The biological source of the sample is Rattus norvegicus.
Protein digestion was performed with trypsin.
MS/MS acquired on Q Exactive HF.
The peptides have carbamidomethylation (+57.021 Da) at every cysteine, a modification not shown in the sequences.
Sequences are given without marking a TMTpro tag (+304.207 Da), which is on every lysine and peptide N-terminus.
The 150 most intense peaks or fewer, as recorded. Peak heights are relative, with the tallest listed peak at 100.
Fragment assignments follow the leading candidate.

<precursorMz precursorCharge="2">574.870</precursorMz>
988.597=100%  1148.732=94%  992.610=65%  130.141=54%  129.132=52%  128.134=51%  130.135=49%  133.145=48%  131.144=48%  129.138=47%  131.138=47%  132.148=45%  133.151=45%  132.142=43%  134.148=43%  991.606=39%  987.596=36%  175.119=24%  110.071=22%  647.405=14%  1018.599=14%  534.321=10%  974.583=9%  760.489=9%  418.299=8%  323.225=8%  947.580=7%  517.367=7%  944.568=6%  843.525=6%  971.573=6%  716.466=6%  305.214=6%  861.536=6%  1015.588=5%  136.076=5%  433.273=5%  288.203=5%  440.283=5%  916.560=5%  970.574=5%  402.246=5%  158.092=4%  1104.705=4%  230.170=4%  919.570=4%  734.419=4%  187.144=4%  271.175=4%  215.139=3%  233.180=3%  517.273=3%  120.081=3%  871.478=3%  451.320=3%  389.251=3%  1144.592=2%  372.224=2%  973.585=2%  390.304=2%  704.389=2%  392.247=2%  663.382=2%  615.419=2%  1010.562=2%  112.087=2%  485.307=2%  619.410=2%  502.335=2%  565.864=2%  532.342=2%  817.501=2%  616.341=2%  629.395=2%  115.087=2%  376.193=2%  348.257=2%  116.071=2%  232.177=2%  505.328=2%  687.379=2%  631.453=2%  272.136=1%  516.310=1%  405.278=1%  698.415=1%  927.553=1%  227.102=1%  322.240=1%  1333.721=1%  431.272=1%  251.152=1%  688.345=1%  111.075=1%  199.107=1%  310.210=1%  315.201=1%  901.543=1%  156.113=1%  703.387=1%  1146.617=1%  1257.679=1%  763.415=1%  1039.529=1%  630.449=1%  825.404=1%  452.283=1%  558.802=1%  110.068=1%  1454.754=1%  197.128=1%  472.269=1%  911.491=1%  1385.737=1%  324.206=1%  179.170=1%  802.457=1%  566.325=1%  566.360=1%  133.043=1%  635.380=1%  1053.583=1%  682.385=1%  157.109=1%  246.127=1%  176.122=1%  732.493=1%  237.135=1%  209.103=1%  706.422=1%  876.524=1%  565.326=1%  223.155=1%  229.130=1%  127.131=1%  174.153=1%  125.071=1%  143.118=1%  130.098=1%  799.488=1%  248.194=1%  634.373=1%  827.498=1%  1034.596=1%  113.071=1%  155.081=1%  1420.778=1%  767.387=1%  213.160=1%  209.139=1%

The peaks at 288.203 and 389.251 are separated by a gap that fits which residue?
The observed gap, 101.048, agrees with the residue mass of threonine (T), 101.048.

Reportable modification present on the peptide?
No modification to report.

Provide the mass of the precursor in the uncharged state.
The neutral mass is 1147.725 Da, from (m/z − 1.00728) × 2.

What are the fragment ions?
175.119 [y1+ +R] | 288.203 [y2+ +L] | 389.251 [y3+ +T] | 502.335 [y4+ +I] | 615.419 [y5+ +I] | 716.466 [y6+ +T] | 433.273 [b1+ +Q] | 534.321 [b2+ +T] | 647.405 [b3+ +I] | 760.489 [b4+ +I] | 861.536 [b5+ +T] | 157.109 [y1-H2O+] | 158.092 [y1-NH3+] | 271.175 [y2-NH3+] | 372.224 [y3-NH3+] | 485.307 [y4-NH3+] | 516.310 [b2-H2O+] | 629.395 [b3-H2O+] | 843.525 [b5-H2O+] | 405.278 [a1+] | 619.410 [a3+] | 732.493 [a4+] | 565.864 [precursor-H2O++] | 1148.732 [precursor+] | 112.087 [imm R-NH3] | 305.214 [tag ion] | 127.131 [tag reporter] | 128.134 [tag reporter] | 129.132 [tag reporter] | 129.138 [tag reporter] | 130.135 [tag reporter] | 130.141 [tag reporter] | 131.138 [tag reporter] | 131.144 [tag reporter] | 132.142 [tag reporter] | 132.148 [tag reporter] | 133.145 [tag reporter] | 133.151 [tag reporter] | 134.148 [tag reporter] | 176.122 [y1+ isotope]

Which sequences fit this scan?
QTIITLR
Certainty: confident

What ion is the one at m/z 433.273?
m/z 433.273 represents b1+, namely the first residue (Q), charge 1+.